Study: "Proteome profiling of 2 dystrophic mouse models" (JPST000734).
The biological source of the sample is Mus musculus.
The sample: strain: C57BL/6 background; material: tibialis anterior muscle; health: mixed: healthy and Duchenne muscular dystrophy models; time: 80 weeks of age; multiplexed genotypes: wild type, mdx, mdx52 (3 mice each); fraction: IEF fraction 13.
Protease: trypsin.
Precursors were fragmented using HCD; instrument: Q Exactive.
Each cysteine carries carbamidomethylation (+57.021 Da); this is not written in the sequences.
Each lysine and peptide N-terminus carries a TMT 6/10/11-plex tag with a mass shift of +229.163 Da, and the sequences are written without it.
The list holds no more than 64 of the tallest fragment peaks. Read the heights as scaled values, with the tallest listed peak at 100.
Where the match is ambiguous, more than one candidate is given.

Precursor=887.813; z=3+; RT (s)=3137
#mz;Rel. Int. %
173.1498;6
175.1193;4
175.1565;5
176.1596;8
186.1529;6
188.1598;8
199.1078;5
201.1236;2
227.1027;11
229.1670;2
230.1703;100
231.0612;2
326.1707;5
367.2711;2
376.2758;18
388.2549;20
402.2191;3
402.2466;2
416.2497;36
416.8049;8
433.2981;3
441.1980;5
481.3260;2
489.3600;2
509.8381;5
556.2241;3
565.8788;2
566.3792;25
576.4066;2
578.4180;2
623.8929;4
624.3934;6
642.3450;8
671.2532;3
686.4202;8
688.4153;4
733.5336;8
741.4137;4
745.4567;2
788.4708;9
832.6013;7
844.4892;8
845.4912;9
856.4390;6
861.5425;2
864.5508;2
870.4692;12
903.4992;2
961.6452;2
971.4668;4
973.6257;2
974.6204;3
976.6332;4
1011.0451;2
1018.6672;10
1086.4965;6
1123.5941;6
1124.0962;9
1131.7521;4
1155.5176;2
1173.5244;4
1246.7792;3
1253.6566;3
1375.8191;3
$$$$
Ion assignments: 376.2758 (y1 +K), 733.5336 (y2 +K), 367.2711 (y2++), 832.6013 (y3 +V), 416.8049 (y3++), 961.6452 (y4 +E), 481.3260 (y4++), 1018.6672 (y5 +G), 509.8381 (y5++), 1131.7521 (y6 +L), 566.3792 (y6++), 1246.7792 (y7 +D), 623.8929 (y7++), 1375.8191 (y8 +E), 688.4153 (y8++), 788.4708 (y10++ +SI), 903.4992 (y12++ +DD), 1123.5941 (y16++), 416.2497 (b1 +W), 642.3450 (b3 +PE), 741.4137 (b4 +V), 856.4390 (b5 +D), 971.4668 (b6 +D), 1086.4965 (b7 +D), 1173.5244 (b8 +S), 1155.5176 (b8-H2O), 388.2549 (a1), 199.1078 (int(PE-CO)), 201.1236 (int(SI)), 227.1027 (int(PE)), 231.0612 (int(DD)), 326.1707 (int(PEV)), 441.1980 (int(PEVD)), 556.2241 (int(PEVDD)), 671.2532 (int(PEVDDD)), 230.1703 (intact tag), 624.3934 (y7++ isotope), 1124.0962 (y16++ isotope)
Rank 1: WPEVDDDSIEDLGEVKK
ID confidence: 0.99
Modifications: only the fixed ones
Calculated mass: 2660.4154 Da
Explained intensity: 76%
Backbone bonds with an ion: 15 of 16
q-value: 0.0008
Protein: Density-regulated protein (Denr, Q9CQJ6)
Protein positions: 182-198
Taxon: Mus musculus
Residues whose order the peaks leave open: P2-E3